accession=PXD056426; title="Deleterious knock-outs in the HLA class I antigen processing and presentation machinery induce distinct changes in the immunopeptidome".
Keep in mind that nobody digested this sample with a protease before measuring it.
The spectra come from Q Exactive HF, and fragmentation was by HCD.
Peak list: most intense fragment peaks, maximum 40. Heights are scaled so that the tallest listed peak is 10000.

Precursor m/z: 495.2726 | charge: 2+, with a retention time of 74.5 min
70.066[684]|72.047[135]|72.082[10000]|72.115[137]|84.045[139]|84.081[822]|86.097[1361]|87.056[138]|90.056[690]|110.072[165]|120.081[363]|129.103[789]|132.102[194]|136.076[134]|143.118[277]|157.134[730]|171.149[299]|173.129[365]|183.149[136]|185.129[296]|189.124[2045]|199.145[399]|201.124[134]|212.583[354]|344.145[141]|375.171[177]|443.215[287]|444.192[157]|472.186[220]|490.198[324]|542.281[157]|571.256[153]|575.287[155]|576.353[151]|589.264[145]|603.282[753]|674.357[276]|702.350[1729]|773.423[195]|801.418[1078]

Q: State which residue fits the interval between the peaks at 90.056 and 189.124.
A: The gap equals 99.068 and corresponds to valine (V), which has a residue mass of 99.068.

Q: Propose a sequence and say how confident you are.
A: KMDDIVVVA (confidence 0.99)

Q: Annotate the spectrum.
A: Imm-V at 72.082, Imm-K-NH3 at 84.081, Imm-L/I at 86.097, y1 at 90.056, internal-VV-CO at 171.149, y2 at 189.124, internal-VV at 199.145, internal-DDI at 344.145, b3 at 375.171, internal-DDIV at 443.215, b4-H2O at 472.186, b4 at 490.198, a5 at 575.287, b5 at 603.282, a6 at 674.357, b6 at 702.350, a7 at 773.423, b7 at 801.418

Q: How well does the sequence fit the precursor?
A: Since the calculated m/z is 495.2704, the error works out to +4.4 ppm.

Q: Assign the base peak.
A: The signal at m/z 72.082 corresponds to Imm-V, namely the immonium ion of valine.

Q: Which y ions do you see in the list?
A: y1 and y2.